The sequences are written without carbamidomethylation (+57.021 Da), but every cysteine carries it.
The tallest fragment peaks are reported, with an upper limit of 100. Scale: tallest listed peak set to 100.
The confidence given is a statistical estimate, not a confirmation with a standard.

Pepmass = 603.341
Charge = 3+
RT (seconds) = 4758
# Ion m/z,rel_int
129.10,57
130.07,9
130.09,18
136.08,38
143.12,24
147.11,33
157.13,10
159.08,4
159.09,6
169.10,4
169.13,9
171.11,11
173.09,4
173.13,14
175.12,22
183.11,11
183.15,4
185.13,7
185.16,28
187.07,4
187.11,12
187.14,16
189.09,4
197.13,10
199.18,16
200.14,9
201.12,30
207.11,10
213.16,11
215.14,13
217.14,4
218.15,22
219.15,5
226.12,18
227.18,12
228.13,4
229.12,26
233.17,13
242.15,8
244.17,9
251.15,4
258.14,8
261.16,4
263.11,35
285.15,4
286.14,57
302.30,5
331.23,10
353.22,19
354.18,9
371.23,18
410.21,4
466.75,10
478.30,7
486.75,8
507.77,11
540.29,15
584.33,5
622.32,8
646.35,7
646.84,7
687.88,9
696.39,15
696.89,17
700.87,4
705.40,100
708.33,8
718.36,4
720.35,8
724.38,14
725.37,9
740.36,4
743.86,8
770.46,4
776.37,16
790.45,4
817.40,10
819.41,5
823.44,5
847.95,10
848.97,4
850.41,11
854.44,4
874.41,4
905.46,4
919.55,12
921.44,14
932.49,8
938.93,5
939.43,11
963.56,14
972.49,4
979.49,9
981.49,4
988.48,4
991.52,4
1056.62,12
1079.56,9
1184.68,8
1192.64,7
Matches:
1. IN(deam)GIPQQHTQVLFIAK 0.98
PTMs: deamidation on N2
Elemental formula: C83H134N22O23
Calculated mass: 1806.9992 Da
Bonds covered: 10 of 15
From protein: Cell adhesion molecule CEACAM5 (CEACAM5, P06731)
Location: 629-644
Matched peaks:
  147.11 y1
  218.15 y2
  331.23 y3
  478.30 y4
  919.55 y8
  1056.62 y9
  1184.68 y10
  705.40 y12++
  790.45 y14++
  229.12 b2
  286.14 b3
  129.10 y1-H2O
  130.09 y1-NH3
  200.14 y2-H2O
  584.33 y10-NH3++
  696.39 y12-H2O++
  696.89 y12-NH3++
  972.49 b9-H2O
  486.75 b9-H2O++
  201.12 a2
  258.14 a3
  354.18 internal PQQ
  720.35 internal PQQHTQ

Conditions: Proteins were digested with trypsin.